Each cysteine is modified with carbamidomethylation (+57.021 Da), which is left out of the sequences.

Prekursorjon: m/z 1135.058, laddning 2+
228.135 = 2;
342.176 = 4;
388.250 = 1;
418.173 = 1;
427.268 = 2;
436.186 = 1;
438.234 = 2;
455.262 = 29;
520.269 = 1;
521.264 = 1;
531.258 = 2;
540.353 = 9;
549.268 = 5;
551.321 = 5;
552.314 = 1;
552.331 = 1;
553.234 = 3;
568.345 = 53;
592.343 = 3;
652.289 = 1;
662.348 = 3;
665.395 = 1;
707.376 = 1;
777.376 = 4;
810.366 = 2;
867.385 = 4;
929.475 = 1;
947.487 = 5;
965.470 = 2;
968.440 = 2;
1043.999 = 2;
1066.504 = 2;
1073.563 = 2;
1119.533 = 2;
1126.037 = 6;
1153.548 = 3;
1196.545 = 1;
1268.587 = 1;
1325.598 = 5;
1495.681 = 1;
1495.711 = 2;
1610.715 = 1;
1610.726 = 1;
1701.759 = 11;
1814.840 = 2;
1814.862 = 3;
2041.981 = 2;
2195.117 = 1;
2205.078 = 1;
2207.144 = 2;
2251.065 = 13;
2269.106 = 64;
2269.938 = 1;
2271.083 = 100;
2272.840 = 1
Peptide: NLNLIPGSYTEVTGGTVSM(+15.99)DGK
Estimated probability: 0.99
Could also be: none
Mods: oxidation on M19
Formula: C96H157N25O36S
Theoretical neutral mass: 2268.0944 Da
Share of listed intensity explained: 54%
Cleavages seen: 11 of 21
Residues whose order the peaks leave open: N1-L2, G7-T10, E11-V12, G15-T16, S18-K22
Peak assignments: 228.135: b(2) | 342.176: b(3) | 427.268: a(4) | 438.234: b(4)-NH3 | 455.262: b(4) | 540.353: a(5) | 551.321: b(5)-NH3 | 553.234: y(5) | 568.345: b(5) | 652.289: y(6) | 665.395: b(6) | 810.366: y(8) | 867.385: y(9) | 968.440: y(10) | 1073.563: b(10) | 1126.037: p-H2O 2+ | 1196.545: y(12) | 1701.759: y(17) | 1814.840: y(18) | 2041.981: y(20) | 2269.106: p

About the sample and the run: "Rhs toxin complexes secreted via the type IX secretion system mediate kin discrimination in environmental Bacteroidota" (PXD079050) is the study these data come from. The sample was prepared from Chryseobacterium nematophagum. Peptides were generated by digestion with trypsin. Spectrometer: timsTOF HT.